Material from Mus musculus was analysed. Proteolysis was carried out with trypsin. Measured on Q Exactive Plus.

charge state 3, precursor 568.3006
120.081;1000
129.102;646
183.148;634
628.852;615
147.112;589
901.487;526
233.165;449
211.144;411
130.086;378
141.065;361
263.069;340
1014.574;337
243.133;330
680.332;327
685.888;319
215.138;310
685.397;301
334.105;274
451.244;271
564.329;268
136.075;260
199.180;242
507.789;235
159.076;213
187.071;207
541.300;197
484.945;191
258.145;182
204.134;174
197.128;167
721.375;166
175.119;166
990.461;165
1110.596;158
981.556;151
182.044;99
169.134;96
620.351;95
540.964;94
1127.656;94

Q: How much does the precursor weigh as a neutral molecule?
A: 1701.880 Da, where the mass equals 3 times (m/z − 1.00728).

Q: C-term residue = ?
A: Lysine, i.e. K.

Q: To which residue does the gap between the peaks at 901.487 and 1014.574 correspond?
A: The step is 113.087; leucine or isoleucine (L/I) has residue mass 113.084 and matches it.

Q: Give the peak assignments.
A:
  120.081 immonium F
  129.102 y1-H2O
  130.086 y1-NH3
  147.112 y1
  159.076 a2
  187.071 b2
  215.138 internal IE-CO
  243.133 internal IE
  258.145 y2-H2O
  263.069 internal DM[Oxidation]
  334.105 b3
  451.244 y8^2
  507.789 y9^2
  564.329 y10^2
  628.852 y11^2
  685.397 y12^2
  901.487 y8
  1014.574 y9
  1127.656 y10

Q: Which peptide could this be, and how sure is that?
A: ADM[Oxidation]IELLGPRPFAEK
P(correct): 99%

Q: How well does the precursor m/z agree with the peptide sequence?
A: The m/z calculates to 568.2993, so the error is +2.3 ppm.

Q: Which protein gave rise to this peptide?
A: Mitochondrial inner membrane m-AAA protease component AFG3L1 (Afg3l1, Q920A7), residues 731 to 745.

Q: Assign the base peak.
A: m/z 120.081 is labelled immonium F, which refers to the immonium ion of phenylalanine.